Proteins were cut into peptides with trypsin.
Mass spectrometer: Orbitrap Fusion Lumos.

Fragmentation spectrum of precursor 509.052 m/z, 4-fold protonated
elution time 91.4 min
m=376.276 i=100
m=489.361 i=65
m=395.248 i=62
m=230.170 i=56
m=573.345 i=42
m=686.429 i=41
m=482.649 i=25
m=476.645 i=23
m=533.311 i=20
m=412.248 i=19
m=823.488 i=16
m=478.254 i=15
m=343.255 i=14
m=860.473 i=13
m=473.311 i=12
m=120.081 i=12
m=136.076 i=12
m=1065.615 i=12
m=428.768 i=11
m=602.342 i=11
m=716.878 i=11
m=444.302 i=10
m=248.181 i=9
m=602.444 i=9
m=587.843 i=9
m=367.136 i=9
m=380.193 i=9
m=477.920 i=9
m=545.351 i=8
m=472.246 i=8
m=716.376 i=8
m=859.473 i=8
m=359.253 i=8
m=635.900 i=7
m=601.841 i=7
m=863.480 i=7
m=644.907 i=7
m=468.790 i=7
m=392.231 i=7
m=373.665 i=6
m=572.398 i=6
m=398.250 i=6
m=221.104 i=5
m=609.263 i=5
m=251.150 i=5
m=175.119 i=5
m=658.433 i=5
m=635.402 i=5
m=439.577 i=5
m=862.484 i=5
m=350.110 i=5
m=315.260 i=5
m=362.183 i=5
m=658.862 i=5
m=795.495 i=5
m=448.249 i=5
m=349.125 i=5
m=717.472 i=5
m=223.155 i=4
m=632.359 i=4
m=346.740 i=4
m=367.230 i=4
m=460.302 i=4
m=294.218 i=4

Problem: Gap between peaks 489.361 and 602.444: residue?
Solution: Observed 113.083, residue mass 113.084, matched to leucine or isoleucine (L/I).

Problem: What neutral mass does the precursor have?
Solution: Subtract 1.00728 from the m/z and multiply the result by 4: 2032.179 Da.

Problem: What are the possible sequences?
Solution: {"[TMT6plex]-LTELHLEHNDLIK[TMT6plex]": "99%"}

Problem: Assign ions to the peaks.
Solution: 376.276 [y1], 489.361 [y2], 230.170 [whole tag], 573.345 [b3], 686.429 [b4], 533.311 [b7²⁺], 412.248 [b5²⁺], 823.488 [b5], 343.255 [b1], 1065.615 [b7], 716.878 [b10²⁺ isotope], 444.302 [b2], 602.444 [y3], 367.136 [HND internal], 380.193 [ELH internal], 477.920 [b10³⁺], 545.351 [a3], 716.376 [b10²⁺], 359.253 [y1-NH3], 601.841 [b8²⁺], 468.790 [b6²⁺], 251.150 [LH internal], 658.433 [a4], 439.577 [b9³⁺], 315.260 [a1], 362.183 [ELH-H2O internal], 658.862 [b9²⁺], 795.495 [a5], 717.472 [y4], 223.155 [LH-CO internal]

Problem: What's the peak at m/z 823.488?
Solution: It is b5 at m/z 823.488: the first 5 residues (LTELH), charge 1+.

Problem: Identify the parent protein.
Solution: Leucine-rich repeat transmembrane neuronal protein 1 (Lrrtm1, Q8K377), residues 211 to 223.

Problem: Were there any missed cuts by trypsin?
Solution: It has none.